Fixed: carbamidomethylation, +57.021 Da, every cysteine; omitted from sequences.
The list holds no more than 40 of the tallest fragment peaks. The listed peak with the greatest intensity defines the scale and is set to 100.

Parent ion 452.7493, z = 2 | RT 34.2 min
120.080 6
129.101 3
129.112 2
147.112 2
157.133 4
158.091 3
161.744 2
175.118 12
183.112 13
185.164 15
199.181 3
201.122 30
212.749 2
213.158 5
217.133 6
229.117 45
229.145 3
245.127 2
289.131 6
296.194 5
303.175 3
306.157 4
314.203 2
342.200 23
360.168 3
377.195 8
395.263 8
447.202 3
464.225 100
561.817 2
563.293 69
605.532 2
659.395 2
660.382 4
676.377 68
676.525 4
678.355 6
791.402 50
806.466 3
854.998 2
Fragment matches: {"129.11": "Imm-R", "158.09": "y1-NH3", "175.12": "y1", "185.16": "internal-LV-CO", "201.12": "a2", "213.16": "internal-LV", "229.12": "b2", "289.13": "y2-NH3", "306.16": "y2", "314.20": "a3", "342.20": "b3", "360.17": "y3-NH3", "377.20": "y3", "447.20": "y4-NH3", "464.23": "y4", "563.29": "y5", "676.38": "y6", "791.40": "y7"}
Ranking: {"LDLVSAMR": 0.99}
Mods: none; Precursor error: -0.8 ppm; Intensity explained: 84%; Backbone bonds with an ion: 7 of 7; Protein's organism: Homo sapiens; Measured neutral mass: 903.484 Da; Order not fixed by the main ion series: none

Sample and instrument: The peptides result from digestion with trypsin. Instrument: Orbitrap Exploris 480 (fragmentation by HCD).